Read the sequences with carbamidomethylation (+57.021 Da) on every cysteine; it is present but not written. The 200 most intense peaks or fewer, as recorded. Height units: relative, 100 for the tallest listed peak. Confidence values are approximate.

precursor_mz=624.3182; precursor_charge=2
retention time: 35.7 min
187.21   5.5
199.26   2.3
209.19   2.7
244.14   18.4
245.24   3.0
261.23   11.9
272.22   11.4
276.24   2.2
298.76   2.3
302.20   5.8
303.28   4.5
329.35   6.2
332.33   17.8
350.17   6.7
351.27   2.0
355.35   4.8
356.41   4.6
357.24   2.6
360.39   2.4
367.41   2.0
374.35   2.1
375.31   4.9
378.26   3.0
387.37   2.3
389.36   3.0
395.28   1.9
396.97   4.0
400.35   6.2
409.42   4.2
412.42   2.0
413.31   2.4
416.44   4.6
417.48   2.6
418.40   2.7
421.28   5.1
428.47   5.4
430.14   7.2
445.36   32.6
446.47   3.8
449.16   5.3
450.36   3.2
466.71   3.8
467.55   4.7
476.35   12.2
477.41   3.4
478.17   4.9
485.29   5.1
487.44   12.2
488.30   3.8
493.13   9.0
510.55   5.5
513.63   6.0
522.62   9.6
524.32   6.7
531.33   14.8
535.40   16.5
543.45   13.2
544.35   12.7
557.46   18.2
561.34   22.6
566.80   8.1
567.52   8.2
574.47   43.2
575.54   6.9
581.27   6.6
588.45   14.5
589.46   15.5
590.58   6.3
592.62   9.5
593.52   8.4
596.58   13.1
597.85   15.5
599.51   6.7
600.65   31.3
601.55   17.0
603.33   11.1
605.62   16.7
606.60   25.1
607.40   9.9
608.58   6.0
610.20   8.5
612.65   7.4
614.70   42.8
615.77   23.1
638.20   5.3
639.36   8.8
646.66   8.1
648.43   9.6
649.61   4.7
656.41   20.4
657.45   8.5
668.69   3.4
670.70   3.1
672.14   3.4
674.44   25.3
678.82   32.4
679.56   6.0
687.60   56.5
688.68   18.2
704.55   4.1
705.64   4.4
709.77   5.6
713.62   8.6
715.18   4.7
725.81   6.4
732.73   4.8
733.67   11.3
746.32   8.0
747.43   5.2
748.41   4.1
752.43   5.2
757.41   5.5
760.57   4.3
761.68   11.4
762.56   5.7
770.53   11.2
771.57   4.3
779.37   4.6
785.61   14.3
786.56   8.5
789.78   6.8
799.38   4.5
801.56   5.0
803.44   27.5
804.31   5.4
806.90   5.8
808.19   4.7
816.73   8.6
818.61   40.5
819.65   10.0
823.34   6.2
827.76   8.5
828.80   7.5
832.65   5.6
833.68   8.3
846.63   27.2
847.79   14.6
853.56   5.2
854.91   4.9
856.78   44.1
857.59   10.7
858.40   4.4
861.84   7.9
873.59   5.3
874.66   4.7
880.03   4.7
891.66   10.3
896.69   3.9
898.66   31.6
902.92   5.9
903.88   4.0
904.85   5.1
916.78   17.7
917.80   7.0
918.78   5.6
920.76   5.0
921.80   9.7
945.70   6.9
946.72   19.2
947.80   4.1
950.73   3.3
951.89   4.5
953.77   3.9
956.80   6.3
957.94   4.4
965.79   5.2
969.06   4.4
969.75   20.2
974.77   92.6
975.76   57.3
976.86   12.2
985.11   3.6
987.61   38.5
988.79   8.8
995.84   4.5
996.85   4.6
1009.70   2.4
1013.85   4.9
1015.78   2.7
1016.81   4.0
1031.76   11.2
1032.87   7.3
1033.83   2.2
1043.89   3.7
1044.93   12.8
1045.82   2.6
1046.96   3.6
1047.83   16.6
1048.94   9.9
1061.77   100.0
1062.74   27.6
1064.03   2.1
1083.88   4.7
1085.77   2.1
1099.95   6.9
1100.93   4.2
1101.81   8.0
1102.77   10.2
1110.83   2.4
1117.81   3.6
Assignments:
261.23 y2
332.33 y3
445.36 y4
574.47 y5
687.60 y6
818.61 y7
946.72 y8
1061.77 y9
187.21 b2
302.20 b3
561.34 b5
674.44 b6
803.44 b7
987.61 b9
557.46 y5-NH3
801.56 y7-NH3
413.31 b4-NH3
656.41 b6-H2O
898.66 b8-H2O
446.47 y4 isotope
575.54 y5 isotope
688.68 y6 isotope
804.31 b7 isotope
819.65 y7 isotope
947.80 y8 isotope
988.79 b9 isotope
1062.74 y9 isotope
Candidate: SVDQMIELANK
Posterior probability: 99%
Chemical formula: C52H90N14O19S | Calculated monoisotopic mass: 1246.6227 Da | Precursor mass error: -0.7 ppm | Backbone bonds with an ion: 8 of 10 | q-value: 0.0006 | Peptide ends: one end was not made by the enzyme | Residues the ladder does not order: S1-V2, N10-K11

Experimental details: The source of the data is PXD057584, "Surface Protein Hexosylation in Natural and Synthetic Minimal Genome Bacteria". Organisms in this study: Mycoplasmoides genitalium G37 and Mycoplasma mycoides subsp. capri str. GM12. Stationary-phase cells grown in SP4 with maltose, PBS-washed, osmotically lysed, membranes pelleted at 36,000 x g; Rapigest, reduction/alkylation, trypsin/Lys-C digest, C18 cleanup; nanoLC C18 on Orbitrap Velos Pro, top-18 CID DDA. The sample: strain: JCVI-Syn3A; material: membrane-enriched cell fraction; genotype: synthetic minimal genome; medium: SP4 medium with 3 mg/mL maltose; time: stationary phase; extract: trypsin/Lys-C digest, C18 cleanup. Protease for the digest: trypsin. MS used: LTQ Orbitrap Velos Pro. Fragments were measured at unit resolution, so match them within 0.5 m/z.